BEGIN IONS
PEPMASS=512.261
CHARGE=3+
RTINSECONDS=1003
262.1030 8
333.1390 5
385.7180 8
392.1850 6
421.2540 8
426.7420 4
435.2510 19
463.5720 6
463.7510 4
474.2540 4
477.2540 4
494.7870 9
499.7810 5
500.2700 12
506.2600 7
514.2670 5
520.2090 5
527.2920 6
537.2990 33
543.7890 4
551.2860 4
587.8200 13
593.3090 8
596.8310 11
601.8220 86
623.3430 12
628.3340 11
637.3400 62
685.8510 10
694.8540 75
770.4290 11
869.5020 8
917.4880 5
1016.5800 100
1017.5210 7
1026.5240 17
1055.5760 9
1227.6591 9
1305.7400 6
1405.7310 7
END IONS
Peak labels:
ion	m/z
y2	262.1030
y3	333.1390
b6++	385.7180
b7-NH3++	426.7420
b7++	435.2510
b8-H2O++	499.7810
b8-NH3++	500.2700
precursor-H2O+++	506.2600
b9++	537.2990
b10-NH3++	593.3090
b10++	601.8220
b11-H2O++	628.3340
b11++	637.3400
b12-H2O++	685.8510
b12++	694.8540
b6	770.4290
b7	869.5020
b8	1016.5800
b9-H2O	1055.5760
Candidates, best first:
#1 KRKQNDVFGEADQ, confident
Mods: none; Molecular formula: C64H103N21O23; Matched intensity: 76%; Cleavages seen: 7 of 12; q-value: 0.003; Protein: Rab GDP dissociation inhibitor (Cadr_000002464, A0A5N4C2A3); Residues: 413-425; Species: Camelus dromedarius

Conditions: Taxonomy: Camelus dromedarius. Experimental condition: run type: fraction series; material: supraoptic nucleus; setting: summer; extract: aqueous 2,5-dihydroxybenzoic acid extract, C18 HPLC fraction. No protease digestion was performed before the peptides were measured. The mass spectrometer was impact HD.